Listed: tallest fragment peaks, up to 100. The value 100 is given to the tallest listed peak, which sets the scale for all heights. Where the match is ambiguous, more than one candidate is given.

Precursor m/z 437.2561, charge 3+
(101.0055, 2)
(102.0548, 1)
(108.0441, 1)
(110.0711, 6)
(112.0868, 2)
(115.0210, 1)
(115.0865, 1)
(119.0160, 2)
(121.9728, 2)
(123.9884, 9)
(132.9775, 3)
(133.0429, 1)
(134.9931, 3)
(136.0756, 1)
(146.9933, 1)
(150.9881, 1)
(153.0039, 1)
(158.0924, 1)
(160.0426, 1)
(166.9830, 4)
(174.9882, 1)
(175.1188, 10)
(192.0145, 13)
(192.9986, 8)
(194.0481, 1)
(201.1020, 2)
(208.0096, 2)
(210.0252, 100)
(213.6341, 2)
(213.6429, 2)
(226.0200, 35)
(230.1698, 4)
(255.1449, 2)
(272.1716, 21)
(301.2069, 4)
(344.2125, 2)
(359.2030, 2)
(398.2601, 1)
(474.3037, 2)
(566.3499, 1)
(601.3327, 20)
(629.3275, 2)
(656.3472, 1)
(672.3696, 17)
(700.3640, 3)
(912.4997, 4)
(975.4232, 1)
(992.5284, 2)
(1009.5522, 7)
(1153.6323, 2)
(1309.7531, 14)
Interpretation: (+229.16)-APPAASARPSR
Reliability: 85%
Other candidates: nothing close
Modified residues: a TMT 6/10/11-plex tag on the N-terminus
Theoretical neutral mass: 1308.7465 Da
Mass error: -0.0 ppm
Share of listed intensity explained: 16%
Bonds covered: 5 of 10
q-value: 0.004
Protein match: Sterile alpha motif domain-containing protein 1 (SAMD1, Q6SPF0)
Protein's organism: Homo sapiens
Observed mass: 1308.746 Da
Peak assignments: 175.1188 y1, 359.2030 y3, 912.4997 y9, 1009.5522 y10, 301.2069 b1, 398.2601 b2, 566.3499 b4, 158.0924 y1-17, 656.3472 y6-17, 992.5284 y10-17, 1309.7531 precursor, 112.0868 immonium R-17, 230.1698 cleaved tag

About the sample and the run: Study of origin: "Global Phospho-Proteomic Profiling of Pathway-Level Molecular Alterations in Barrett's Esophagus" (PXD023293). The sample originates from Homo sapiens. Sample details: material: esophageal biopsy; multiplexed: Barrett's esophagus, paired adjacent normal and non-Barrett's control biopsies. Digestion: trypsin. Data were collected on Q Exactive HF-X. Fragment m/z values are singly charged equivalents where a charge could be assigned, and as recorded otherwise.